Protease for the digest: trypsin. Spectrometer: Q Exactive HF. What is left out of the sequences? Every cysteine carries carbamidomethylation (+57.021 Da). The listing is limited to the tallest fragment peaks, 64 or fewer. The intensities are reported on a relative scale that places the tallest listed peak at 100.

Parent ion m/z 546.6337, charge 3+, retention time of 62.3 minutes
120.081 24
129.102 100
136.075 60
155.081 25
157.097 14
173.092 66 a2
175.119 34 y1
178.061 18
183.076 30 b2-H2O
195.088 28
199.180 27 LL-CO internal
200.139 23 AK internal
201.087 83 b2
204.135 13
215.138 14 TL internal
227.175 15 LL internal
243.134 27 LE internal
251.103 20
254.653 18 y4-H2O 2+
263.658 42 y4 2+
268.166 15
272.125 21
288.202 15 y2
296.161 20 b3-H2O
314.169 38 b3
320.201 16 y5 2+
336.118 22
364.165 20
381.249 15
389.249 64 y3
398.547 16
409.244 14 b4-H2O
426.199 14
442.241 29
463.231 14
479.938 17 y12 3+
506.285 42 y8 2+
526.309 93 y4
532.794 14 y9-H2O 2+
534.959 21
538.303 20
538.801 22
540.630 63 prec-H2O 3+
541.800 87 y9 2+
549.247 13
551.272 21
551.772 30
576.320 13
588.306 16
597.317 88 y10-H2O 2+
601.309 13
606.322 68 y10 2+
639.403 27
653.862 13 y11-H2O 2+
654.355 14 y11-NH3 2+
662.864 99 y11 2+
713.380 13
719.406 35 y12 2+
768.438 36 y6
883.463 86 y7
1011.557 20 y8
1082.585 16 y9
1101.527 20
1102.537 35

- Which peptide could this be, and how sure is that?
  EALLEAKDEIHTLR - very high
Further peaks fit a co-eluting peptide: VGDYVSAETHIVCGK (3+, m/z 545.60): 157.10 b2, 204.14 y2, 272.13 b3, 364.17 y3, 463.23 y4, 576.32 y5, 713.38 y6, 1101.53 y10